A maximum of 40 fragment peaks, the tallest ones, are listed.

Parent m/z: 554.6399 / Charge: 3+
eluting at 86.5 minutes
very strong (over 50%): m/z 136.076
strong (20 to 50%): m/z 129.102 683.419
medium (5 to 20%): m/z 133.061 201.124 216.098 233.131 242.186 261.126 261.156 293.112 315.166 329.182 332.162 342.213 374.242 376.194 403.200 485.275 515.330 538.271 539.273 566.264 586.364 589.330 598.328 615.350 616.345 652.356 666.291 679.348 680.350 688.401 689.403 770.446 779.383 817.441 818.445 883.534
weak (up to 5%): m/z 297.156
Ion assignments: y4 = 515.330, y5 = 586.364, y6 = 683.419, y6²⁺ = 342.213, y7 = 770.446, y8 = 883.534, b6 = 666.291, imm Y = 136.076
Sequences that fit:
1) INAGM[Oxidation]YILSPAVLQR (0.90)
PTMs: oxidation on M5 | Formula: C74H124N20O21S | Precursor mass error: +0.5 ppm | Intensity explained: 35% | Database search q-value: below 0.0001 | Organism: Mus musculus
Likely co-fragmented peptide: M[Oxidation]LAAYLYEVSQLKN/3 at m/z 553.62, with y1 = 133.061, b2 = 261.126, y2 = 261.156, b3 = 332.162, y3 = 374.242, b4 = 403.200, b5 = 566.264, y5 = 589.330, b6 = 679.348, y6 = 688.401, y7 = 817.441

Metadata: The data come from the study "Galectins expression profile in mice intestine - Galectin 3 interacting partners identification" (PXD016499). The sample under study is from Mus musculus. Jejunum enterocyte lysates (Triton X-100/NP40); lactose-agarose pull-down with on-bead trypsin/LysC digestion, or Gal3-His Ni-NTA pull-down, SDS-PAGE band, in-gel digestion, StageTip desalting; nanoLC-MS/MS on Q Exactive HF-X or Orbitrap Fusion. Sample details: strain: C57BL/6; material: jejunum enterocytes. The digesting enzyme was trypsin. Fragmentation = HCD.